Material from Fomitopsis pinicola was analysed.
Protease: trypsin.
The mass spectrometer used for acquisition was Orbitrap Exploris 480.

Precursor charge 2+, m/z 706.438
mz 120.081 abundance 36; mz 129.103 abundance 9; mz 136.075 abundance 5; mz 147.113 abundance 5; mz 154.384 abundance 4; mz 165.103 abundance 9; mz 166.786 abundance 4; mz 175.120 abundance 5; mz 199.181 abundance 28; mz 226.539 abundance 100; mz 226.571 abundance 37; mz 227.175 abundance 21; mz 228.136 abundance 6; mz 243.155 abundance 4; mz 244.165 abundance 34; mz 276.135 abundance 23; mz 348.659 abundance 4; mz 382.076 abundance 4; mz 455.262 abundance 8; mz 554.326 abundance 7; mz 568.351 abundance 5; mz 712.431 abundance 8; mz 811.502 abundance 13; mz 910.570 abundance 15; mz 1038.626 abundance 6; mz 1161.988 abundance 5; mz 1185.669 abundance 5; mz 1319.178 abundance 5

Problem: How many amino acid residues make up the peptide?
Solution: It has 12 residues.

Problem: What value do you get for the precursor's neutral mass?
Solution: 1410.861 Da, obtained as 2 × (m/z − 1.00728).

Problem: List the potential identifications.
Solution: LLFQVVNLQIPK - 0.99

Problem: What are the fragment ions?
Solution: Imm-F (120.08), y2 (244.17), a2 (199.18), b2 (227.18), y8 (910.57), y7 (811.50), y1-H2O (129.10), y6 (712.43), internal VNLQ (455.26), y9 (1038.63), y1 (147.11)

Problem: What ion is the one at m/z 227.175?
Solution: You are looking at b2 at m/z 227.175, which corresponds to the first 2 residues (LL), charge 1+.